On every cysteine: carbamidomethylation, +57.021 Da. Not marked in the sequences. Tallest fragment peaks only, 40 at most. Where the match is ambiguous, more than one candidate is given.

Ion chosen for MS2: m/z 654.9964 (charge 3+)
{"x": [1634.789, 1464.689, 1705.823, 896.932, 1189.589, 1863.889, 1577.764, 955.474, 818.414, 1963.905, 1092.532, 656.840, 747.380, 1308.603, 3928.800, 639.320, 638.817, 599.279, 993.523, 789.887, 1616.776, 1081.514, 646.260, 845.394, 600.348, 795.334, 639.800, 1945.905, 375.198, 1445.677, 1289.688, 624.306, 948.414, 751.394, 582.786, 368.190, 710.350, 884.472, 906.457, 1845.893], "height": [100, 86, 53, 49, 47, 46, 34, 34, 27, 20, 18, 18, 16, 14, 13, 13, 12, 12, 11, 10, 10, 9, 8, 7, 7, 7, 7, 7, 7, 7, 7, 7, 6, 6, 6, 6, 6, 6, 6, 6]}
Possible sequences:
#1 VASAGLGMSPHHAMQIAER - 99%
Precursor mass error: +5.6 ppm
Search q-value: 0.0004
Neutral mass: 1961.967 Da
Residues whose order the peaks leave open: G7-M8, M14-I16, A17-R19
Peak labels: {"y_15": 1634.79, "y_13": 1464.69, "y_16": 1705.82, "y_17++": 896.93, "y_10": 1189.59, "y_18": 1863.89, "y_14": 1577.76, "y_8": 955.47, "y_7": 818.41, "y_9": 1092.53, "y_6": 747.38, "y_11++ isotope": 639.32, "y_11++": 638.82, "y_15-H2O": 1616.78, "y_3": 375.20, "b_5-H2O": 368.19, "y_18-H2O": 1845.89}

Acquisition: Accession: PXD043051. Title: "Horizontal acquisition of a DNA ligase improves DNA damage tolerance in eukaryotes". The sample was taken from Adineta vaga. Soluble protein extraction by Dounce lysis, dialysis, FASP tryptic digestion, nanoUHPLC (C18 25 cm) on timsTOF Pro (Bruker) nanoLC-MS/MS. For digestion, trypsin was used. What were the spectra measured on? timsTOF Pro.